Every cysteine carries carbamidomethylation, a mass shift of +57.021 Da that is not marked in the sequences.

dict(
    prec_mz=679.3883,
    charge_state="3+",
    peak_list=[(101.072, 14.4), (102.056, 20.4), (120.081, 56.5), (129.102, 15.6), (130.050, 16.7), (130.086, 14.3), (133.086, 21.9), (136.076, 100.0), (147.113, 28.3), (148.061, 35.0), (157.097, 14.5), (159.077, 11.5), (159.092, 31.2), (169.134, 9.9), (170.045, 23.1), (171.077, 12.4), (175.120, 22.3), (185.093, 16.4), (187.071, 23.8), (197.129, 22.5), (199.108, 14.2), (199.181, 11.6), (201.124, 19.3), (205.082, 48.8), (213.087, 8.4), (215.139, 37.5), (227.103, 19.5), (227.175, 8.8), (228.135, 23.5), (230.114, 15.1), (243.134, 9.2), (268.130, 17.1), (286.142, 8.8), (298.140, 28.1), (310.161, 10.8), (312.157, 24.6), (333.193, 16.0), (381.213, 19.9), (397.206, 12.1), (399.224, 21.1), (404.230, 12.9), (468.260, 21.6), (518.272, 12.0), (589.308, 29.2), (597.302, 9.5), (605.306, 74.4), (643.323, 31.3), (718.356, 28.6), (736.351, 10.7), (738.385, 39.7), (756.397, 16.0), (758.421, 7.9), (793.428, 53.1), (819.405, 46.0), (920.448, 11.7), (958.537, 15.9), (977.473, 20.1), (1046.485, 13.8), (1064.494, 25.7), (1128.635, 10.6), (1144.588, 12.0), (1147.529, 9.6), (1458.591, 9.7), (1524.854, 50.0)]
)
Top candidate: SPTLIPEAVAVSLLHTM[Oxidation]LK, fairly high, 90%
PTMs: oxidation on M17 | Chemical formula: C92H158N22O27S | Precursor mass error: +2.1 ppm | Intensity explained: 18% | Protein match: Armadillo/beta-catenin-like repeat (Tb10.61.2450, Q388H0) | Taxon: Trypanosoma brucei | Observed mass: 2035.143 Da | Stretches of unproven order: S1-P2, P6-V9, A10-V11, S12-L13, L14-L18
Fragment matches: {"102.056": "imm(E)", "129.102": "y1-H2O", "130.086": "y1-NH3", "147.113": "y1", "157.097": "a2", "185.093": "b2", "268.130": "b3-H2O", "286.142": "b3", "381.213": "b4-H2O", "399.224": "b4", "758.421": "y6", "958.537": "y8", "1128.635": "y10", "1524.854": "y14"}

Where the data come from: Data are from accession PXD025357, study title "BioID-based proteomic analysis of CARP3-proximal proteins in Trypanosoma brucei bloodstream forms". The sample was sourced from Trypanosoma brucei. Recorded for this sample: material: cells; time: bloodstream form. enzyme=trypsin. Instrument of acquisition: Q Exactive. Fragment peaks have been charge-reduced to 1+ wherever their charge could be determined.